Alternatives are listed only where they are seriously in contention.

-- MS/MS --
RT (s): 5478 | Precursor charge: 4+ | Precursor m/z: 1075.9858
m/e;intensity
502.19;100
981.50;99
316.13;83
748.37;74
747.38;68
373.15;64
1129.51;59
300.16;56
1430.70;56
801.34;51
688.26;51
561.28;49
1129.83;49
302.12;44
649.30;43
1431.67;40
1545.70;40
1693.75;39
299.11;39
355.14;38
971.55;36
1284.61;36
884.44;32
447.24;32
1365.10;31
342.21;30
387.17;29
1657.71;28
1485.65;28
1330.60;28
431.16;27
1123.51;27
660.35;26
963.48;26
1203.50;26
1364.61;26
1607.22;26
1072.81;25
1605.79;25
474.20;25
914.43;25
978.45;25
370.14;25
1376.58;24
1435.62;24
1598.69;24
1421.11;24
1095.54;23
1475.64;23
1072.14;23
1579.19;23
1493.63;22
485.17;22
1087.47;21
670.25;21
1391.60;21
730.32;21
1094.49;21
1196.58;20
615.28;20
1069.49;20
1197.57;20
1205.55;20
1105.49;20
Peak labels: y3 = 447.24, y4 = 561.28, y5 = 660.35, y6 = 747.38, y7 = 884.44, y8 = 981.50, y9 = 1095.54, y10 = 1196.58, y12 = 1430.70, y13 = 1545.70, y30^3+ = 1129.83, b3 = 373.15, b4 = 502.19, b6 = 688.26, b7 = 801.34, b8 = 914.43, b29^3+ = 1069.49, y8-18 = 963.48, y24-18^2+ = 1421.11, y25-18^2+ = 1485.65, b3-18 = 355.14, b6-18 = 670.25, a4 = 474.20, int. ADL = 300.16, int. DW = 302.12, int. WE = 316.13, int. DLL = 342.21, int. WEA = 387.17, int. DWE = 431.16
Sequence: ADWEADLLATGGIEECPARYPNMHDDFSTNPHSVNYHK
Est. probability: 90%
Molecular formula: C187H270N52O62S2
Theoretical neutral mass: 4299.9015 Da

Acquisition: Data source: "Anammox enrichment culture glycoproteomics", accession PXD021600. Species listed for the study: Candidatus Kuenenia stuttgartensis and Candidatus Brocadia sapporoensis. Sample details: material: enrichment culture biomass. The peptides come from proteins digested with trypsin. Run on Q Exactive, fragmented with HCD.